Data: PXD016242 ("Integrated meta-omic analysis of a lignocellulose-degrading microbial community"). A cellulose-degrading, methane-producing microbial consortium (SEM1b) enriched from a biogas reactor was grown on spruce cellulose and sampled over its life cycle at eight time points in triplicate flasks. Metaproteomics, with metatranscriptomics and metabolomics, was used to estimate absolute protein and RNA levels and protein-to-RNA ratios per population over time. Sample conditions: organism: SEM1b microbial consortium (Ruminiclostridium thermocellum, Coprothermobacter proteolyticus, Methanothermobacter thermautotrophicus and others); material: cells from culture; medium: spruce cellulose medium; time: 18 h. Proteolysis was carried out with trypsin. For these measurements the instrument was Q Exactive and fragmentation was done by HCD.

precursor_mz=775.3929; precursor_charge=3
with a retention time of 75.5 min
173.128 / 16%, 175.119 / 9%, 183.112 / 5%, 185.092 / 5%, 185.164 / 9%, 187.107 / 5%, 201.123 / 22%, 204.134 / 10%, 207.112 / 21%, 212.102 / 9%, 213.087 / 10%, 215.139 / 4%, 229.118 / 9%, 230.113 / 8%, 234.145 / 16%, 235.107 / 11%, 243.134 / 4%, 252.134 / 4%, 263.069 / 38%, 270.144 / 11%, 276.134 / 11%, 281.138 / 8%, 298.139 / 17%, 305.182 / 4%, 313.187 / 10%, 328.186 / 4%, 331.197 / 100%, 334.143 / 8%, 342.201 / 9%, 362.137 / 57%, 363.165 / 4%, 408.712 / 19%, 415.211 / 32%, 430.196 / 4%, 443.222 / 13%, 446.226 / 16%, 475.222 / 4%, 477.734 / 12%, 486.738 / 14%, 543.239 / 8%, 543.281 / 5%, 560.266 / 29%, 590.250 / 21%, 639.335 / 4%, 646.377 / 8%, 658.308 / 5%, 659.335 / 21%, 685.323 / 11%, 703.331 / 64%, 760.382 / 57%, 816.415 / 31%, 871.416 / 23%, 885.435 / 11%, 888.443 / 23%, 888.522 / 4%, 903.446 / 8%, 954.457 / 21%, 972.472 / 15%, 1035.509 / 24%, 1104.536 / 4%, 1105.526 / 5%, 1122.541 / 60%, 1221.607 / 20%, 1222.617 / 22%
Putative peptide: M(+15.99)DVLDLLSSLVSFQTVNDPSK (0.99)
Modifications: oxidation on M1
Calculated monoisotopic mass: 2323.1617 Da
Precursor mass error: -2.1 ppm
Protein match: Succinyl-diaminopimelate desuccinylase (COPRO5265_1515, B5Y693)
Protein positions: 1-21
Order not shown by the fragments: M1-D2, S9-L10, S20-K21
Marked peaks: {"LS-CO internal": 173.128, "LS-H2O internal": 183.112, "PS internal": 185.092, "VS internal": 187.107, "LS internal": 201.123, "SF-CO internal": 207.112, "QT-H2O internal": 212.102, "DP internal": 213.087, "LD internal": 229.118, "QT internal": 230.113, "y2": 234.145, "SF internal": 235.107, "b2": 263.069, "FQ internal": 276.134, "b3-CH4SO": 298.139, "y3-H2O": 313.187, "DVL internal": 328.186, "y3": 331.197, "a3": 334.143, "LDL internal": 342.201, "b3": 362.137, "SFQ internal": 363.165, "QTVN internal": 443.222, "y4": 446.226, "b4": 475.222, "y5-NH3": 543.239, "y5": 560.266, "b5": 590.250, "b6-CH4SO": 639.335, "y6": 659.335, "b6-H2O": 685.323, "b6": 703.331, "y7": 760.382, "b7": 816.415, "y8-NH3": 871.416, "b8-H2O": 885.435, "y8": 888.443, "b8": 903.446, "b9-H2O": 972.472, "y9": 1035.509, "y10-H2O": 1104.536, "y10": 1122.541, "y11": 1221.607, "y11 iso1": 1222.617}